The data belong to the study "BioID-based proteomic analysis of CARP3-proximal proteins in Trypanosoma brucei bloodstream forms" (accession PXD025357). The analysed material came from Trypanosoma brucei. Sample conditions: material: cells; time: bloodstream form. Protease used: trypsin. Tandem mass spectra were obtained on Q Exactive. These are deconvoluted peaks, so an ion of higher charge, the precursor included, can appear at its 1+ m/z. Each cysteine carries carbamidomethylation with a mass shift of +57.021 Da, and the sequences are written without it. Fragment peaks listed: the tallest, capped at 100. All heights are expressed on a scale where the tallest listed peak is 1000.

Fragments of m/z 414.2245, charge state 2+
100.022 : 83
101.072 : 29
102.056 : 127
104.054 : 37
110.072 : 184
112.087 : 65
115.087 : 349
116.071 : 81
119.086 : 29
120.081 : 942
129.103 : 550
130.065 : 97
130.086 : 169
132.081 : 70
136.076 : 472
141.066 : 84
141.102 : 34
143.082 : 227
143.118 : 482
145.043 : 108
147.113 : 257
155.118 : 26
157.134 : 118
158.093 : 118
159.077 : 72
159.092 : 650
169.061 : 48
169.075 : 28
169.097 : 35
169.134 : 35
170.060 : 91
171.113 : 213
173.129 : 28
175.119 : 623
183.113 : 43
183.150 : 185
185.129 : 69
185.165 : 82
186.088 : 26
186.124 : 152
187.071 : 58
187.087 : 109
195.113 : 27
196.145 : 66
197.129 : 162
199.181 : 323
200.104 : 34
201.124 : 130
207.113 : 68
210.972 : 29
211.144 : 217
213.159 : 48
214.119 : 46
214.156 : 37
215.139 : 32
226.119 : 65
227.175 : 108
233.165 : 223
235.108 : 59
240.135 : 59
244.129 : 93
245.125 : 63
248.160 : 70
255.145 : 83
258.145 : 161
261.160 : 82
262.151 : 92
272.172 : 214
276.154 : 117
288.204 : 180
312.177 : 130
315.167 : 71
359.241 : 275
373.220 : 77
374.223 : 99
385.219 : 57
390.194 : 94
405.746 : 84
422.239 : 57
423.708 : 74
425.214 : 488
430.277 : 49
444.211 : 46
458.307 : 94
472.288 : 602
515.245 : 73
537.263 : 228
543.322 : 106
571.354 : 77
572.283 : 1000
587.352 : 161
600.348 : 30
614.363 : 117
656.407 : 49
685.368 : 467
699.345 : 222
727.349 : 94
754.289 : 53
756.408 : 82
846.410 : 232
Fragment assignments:
175.119: y1
262.151: y2
425.214: y3
572.283: y4
685.368: y5
756.408: y6
143.082: b2
158.093: y1-NH3
245.125: y2-NH3
115.087: a2
112.087: immonium R-NH3
120.081: immonium F
136.076: immonium Y
Call: AALFYSR (near certain, 99%)
Bond coverage: 6 of 6
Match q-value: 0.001
Source protein: Stress-inducible protein STI1-like, putative (Tb10.70.2770, Q4FKQ3)
Position in protein: 155-161
Taxon: Trypanosoma brucei
Measured neutral mass: 826.434 Da